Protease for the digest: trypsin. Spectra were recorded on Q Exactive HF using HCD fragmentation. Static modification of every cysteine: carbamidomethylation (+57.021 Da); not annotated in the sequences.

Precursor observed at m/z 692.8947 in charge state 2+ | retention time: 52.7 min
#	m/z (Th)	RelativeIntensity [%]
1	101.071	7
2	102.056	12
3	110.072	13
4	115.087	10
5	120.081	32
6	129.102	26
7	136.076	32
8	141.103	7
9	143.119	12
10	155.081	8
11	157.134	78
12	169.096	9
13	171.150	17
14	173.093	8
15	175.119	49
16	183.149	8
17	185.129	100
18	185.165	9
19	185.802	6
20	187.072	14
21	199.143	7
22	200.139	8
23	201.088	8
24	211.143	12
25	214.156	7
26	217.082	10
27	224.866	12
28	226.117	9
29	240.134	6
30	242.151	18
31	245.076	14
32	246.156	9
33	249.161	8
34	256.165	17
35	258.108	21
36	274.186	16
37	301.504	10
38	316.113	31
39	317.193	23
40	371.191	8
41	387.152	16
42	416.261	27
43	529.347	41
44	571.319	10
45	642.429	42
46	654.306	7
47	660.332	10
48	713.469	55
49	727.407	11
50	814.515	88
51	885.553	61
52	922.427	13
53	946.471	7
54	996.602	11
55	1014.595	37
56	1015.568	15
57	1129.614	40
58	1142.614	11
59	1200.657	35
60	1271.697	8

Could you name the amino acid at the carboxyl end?
R, arginine.

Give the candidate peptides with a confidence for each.
* LAADEATALLVAAR (confidence 99%)

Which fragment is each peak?
175.119  y1 +R
246.156  y2 +A
317.193  y3 +A
416.261  y4 +V
529.347  y5 +L
642.429  y6 +L
713.469  y7 +A
814.515  y8 +T
885.553  y9 +A
1014.595  y10 +E
1129.614  y11 +D
1200.657  y12 +A
1271.697  y13 +A
185.129  b2 +LA
256.165  b3 +A
371.191  b4 +D
654.306  b7-H2O
157.134  a2
155.081  int AT-H2O
173.093  int AT
187.072  int AD
201.088  int EA
217.082  int DE-CO
242.151  int VAA
245.076  int DE
258.108  int AAD
316.113  int ADE
387.152  int AADE
102.056  E immonium